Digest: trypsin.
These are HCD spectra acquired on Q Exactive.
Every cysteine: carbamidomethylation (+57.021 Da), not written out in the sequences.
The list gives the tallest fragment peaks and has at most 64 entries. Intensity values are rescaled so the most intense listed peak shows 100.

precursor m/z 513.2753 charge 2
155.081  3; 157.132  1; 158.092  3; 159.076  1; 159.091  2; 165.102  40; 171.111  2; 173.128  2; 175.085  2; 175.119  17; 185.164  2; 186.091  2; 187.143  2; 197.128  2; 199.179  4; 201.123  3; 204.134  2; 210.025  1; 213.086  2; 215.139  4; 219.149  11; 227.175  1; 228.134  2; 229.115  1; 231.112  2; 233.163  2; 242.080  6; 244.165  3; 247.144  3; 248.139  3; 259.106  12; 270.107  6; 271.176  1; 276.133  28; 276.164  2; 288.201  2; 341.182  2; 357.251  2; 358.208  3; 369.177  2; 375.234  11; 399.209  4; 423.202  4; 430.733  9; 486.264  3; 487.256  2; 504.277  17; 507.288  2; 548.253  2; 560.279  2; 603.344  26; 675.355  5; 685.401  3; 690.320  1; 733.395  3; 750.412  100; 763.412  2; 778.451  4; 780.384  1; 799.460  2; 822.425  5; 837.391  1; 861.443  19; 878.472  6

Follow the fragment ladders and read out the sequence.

Precursor: m/z 513.2753; charge: 2+; neutral mass: 1024.536 Da.

The y ladder begins at 19.018 (water plus a proton) and is read from the C-terminus:
y1 175.119: +156.101 = R
y2 288.201: +113.082 = L/I
y3 375.234: +87.033 = S
y4 504.277: +129.043 = E
y5 603.344: +99.067 = V
y6 750.412: +147.068 = F
y7 878.472: +128.060 = Q
The whole peptide (MH+) lies 147.07 above the last y ion, matching F

Stepping through the b ions from the N-terminus, beginning from a proton (1.007):
b2 276.133: +275.126 = tentatively F + Q, or K + M(+15.99), order unknown
b3 423.202: +147.069 = F

The matched peptide is FQFVESLR, calculated mass 1024.534 Da. The ladders do not distinguish L from I.

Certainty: 99%
Peaks accounted for: 158.092 [y1-NH3], 173.128 [int SL-CO], 175.119 [y1], 201.123 [int SL], 219.149 [int FV-CO], 247.144 [int FV], 248.139 [a2], 259.106 [b2-NH3], 271.176 [y2-NH3], 276.133 [b2], 288.201 [y2], 358.208 [y3-NH3], 375.234 [y3], 423.202 [b3], 430.733 [y7-H2O²⁺], 486.264 [y4-H2O], 504.277 [y4], 603.344 [y5], 750.412 [y6], 861.443 [y7-NH3], 878.472 [y7]